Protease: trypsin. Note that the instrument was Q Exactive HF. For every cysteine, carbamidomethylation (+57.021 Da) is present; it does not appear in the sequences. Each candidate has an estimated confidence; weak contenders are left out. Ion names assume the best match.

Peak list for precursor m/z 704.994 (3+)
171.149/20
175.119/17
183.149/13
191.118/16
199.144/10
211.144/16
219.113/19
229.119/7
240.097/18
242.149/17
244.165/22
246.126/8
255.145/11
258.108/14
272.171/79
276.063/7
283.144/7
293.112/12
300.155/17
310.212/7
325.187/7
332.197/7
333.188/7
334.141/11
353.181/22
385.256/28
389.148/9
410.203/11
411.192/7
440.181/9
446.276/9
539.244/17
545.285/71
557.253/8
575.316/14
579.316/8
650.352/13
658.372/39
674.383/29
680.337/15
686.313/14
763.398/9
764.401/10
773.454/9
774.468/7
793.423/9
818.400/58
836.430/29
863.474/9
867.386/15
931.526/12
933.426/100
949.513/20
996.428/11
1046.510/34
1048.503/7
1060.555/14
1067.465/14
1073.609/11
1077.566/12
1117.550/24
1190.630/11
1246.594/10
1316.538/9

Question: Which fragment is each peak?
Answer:
m/z 175.119: y1
m/z 272.171: y2
m/z 385.256: y3
m/z 545.285: y4
m/z 658.372: y5
m/z 818.400: y6
m/z 933.426: y7
m/z 1046.510: y8
m/z 1117.550: y9
m/z 1246.594: y10
m/z 258.108: b2
m/z 557.253: b5
m/z 867.386: b7
m/z 996.428: b8
m/z 1067.465: b9
m/z 255.145: y2-NH3
m/z 240.097: b2-H2O
m/z 353.181: b3-H2O
m/z 410.203: b4-H2O
m/z 539.244: b5-H2O
m/z 686.313: b6-H2O
m/z 183.149: int(IP-CO)
m/z 211.144: int(IP)
m/z 229.119: int(LD)
m/z 242.149: int(QL)
m/z 276.063: int(DC)
m/z 293.112: int(YE)
m/z 300.155: int(LGE)
m/z 334.141: int(GEF)
m/z 389.148: int(LDC)
m/z 440.181: int(EFY)

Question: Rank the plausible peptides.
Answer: EQLGEFYEALDCLCIPR 99%
Probably mixed in: AFIQLWAFDAVK, 2+, precursor 704.89. Ions: b2 219.113, b3 332.197, y5 579.316, y6 650.352, y7 836.430, y8 949.513, y9 1077.566